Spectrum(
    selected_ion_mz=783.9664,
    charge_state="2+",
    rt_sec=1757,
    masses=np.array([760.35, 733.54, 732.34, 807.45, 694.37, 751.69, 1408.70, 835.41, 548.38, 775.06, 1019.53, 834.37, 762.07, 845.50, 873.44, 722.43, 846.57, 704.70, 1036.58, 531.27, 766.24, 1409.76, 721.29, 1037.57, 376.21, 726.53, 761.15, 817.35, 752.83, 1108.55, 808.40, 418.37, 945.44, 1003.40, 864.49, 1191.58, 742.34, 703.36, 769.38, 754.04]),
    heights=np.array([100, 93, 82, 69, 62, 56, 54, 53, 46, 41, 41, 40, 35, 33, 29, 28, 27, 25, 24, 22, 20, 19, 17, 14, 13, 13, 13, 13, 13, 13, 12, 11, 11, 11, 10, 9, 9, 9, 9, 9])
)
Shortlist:
- [TMT6plex]-STLYLPDTAK[TMT6plex] [99%]
PTMs: a TMT 6/10/11-plex tag on the N-terminus and a TMT 6/10/11-plex tag on K10
Monoisotopic mass: 1565.9071 Da
Intensity explained: 43%
Bonds covered: 6 of 9
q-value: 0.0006
Source protein: Galactofuranose-binding protein YtfQ (ytfQ, P39325)
Species: Escherichia coli
Precursor neutral mass: 1565.918 Da
Order taken from the database: S1-T2, P6-D7, T8-A9
Labelled peaks: 376.21 y1, 418.37 b2, 531.27 b3, 548.38 y3, 694.37 b4, 742.34 y5-H2O, 760.35 y5, 761.15 y5 13C, 775.06 prec-H2O++, 807.45 b5, 808.40 b5 13C, 873.44 y6, 1019.53 b7, 1036.58 y7, 1037.57 y7 13C, 1191.58 b9

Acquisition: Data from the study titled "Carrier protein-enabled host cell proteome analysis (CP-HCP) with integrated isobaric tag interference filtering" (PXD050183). Sampled organism(s): Escherichia coli. Recorded for this sample: strain: DH5-alpha; material: cell lysate digest; medium: LB broth. Digestion was done with trypsin. Which instrument and fragmentation? Orbitrap Fusion and CID. Expect fragment mass errors of up to 0.5 m/z.